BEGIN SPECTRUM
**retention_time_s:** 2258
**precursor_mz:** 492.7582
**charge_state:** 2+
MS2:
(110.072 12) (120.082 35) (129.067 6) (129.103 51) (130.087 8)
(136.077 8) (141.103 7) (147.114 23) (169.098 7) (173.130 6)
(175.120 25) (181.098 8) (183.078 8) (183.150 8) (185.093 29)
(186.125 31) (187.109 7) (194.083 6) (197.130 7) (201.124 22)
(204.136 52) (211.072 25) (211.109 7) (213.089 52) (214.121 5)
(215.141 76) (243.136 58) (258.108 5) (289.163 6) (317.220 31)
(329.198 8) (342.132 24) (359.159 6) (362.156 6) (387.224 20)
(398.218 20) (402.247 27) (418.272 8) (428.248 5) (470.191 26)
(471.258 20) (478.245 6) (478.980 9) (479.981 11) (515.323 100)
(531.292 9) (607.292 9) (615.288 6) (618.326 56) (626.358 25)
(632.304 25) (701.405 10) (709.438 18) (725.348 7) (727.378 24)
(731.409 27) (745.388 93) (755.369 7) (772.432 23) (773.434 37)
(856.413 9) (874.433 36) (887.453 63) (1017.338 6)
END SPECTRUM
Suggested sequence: PDEQPTLGK (99%)
Mods: none | Formula: C42H69N11O16 | Monoisotopic mass: 983.4924 Da | Mass error: +9.6 ppm | Explained intensity: 41% | Bond coverage: 8 of 8 | Source protein: Ermin (ERMN, Q8TAM6) | Location: 238-246 | Taxon: Homo sapiens | Order not shown by the fragments: none
Fragment assignments: 147.114 is y1 +K, 204.136 is y2 +G, 317.220 is y3 +L, 418.272 is y4 +T, 515.323 is y5 +P, 772.432 is y7 +EQ, 887.453 is y8 +D, 213.089 is b2 +PD, 342.132 is b3 +E, 470.191 is b4 +Q, 129.103 is y1-H2O, 130.087 is y1-NH3, 186.125 is y2-H2O, 187.109 is y2-NH3, 201.124 is y4-NH3 2+, 626.358 is y6-NH3, 185.093 is a2

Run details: Taxonomy: Homo sapiens. Fragmentation used: HCD.